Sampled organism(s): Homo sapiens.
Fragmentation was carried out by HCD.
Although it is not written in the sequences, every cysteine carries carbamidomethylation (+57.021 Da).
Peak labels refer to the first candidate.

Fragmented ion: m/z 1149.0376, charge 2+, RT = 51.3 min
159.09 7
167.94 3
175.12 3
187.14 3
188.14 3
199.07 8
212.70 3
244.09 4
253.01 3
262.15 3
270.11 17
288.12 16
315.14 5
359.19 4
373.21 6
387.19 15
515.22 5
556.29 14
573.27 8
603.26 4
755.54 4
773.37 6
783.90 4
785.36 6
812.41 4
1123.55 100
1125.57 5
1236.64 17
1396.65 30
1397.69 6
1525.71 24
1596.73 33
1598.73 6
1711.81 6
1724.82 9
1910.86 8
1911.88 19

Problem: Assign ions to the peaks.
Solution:
  159.09 Imm-W
  175.12 y1
  199.07 b2-H2O
  262.15 y2
  270.11 b3-H2O
  288.12 b3
  359.19 a4
  387.19 b4
  515.22 internal-WQAE
  556.29 y4
  573.27 b5
  785.36 y6
  1123.55 y9
  1236.64 y10
  1396.65 y11
  1525.71 y12
  1596.73 y13
  1724.82 y14
  1910.86 y15

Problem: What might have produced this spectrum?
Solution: DTAVWQAECLPQLNDFFSR
Confidence: 99%

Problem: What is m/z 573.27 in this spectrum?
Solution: m/z 573.27 = b5; the first 5 residues (DTAVW), charge 1+.